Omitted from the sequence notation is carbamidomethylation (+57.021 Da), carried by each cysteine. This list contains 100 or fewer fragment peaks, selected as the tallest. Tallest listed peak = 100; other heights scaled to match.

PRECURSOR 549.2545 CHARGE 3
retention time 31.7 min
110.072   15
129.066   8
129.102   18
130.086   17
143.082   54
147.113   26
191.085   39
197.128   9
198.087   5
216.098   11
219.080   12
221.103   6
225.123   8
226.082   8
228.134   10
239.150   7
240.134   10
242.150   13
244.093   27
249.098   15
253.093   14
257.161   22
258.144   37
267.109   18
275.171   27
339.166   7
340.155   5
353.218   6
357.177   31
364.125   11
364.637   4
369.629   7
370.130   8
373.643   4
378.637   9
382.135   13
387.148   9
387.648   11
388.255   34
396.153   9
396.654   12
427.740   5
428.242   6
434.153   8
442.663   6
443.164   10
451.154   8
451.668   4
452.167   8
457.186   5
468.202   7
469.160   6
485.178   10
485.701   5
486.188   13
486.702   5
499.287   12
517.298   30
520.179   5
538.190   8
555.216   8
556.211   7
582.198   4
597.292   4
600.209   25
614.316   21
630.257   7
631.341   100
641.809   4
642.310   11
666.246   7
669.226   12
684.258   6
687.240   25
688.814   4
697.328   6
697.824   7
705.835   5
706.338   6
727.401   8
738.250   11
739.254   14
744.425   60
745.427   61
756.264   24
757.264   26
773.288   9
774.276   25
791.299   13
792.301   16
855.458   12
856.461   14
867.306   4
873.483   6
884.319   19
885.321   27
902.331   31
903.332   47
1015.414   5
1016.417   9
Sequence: SMEHDSSQLNELQK (0.99)
Calculated monoisotopic mass: 1644.7413 Da; Mass error: +0.2 ppm; Explained intensity: 59%; From protein: Coiled-coil domain-containing protein 172 (CCDC172, P0C7W6); Organism: Homo sapiens; Order not fixed by the main ion series: S1-M2, E3-H4
Annotation: 631.341: y5+, 744.425: y6+, 191.085: a2+, 258.144: y2-NH3+, 388.255: y3+, 357.177: internal LNE, 902.331: b8+, 517.298: y4+, 275.171: y2+, 244.093: internal NE, 147.113: y1+, 774.276: b7+, 687.240: b6+, 600.209: b5+, 756.264: b7-H2O+, 257.161: y2-H2O+, 614.316: y5-NH3+, 884.319: b8-H2O+, 267.109: internal EH, 129.102: y1-H2O+, 130.086: y1-NH3+, 110.072: Imm-H, 249.098: internal EH-H2O, 253.093: internal HD, 242.150: internal QL, 382.135: internal EHD, 669.226: b6-H2O+, 855.458: y7-NH3+, 219.080: b2+, 499.287: y4-H2O+, 216.098: internal SQ, 364.125: internal EHD-H2O, 485.178: b4+, 228.134: internal LN, 378.637: b7-H2O++, 727.401: y6-NH3+, 226.082: internal NE-H2O, 339.166: internal LNE-H2O, 442.663: b8-H2O++, 198.087: internal SQ-H2O, 457.186: a4+, 1015.414: b9+, 427.740: y7-H2O++, 582.198: b5-H2O+, 451.668: b8++

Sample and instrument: Derived from Homo sapiens. The protease here was trypsin. Ions fragmented via HCD.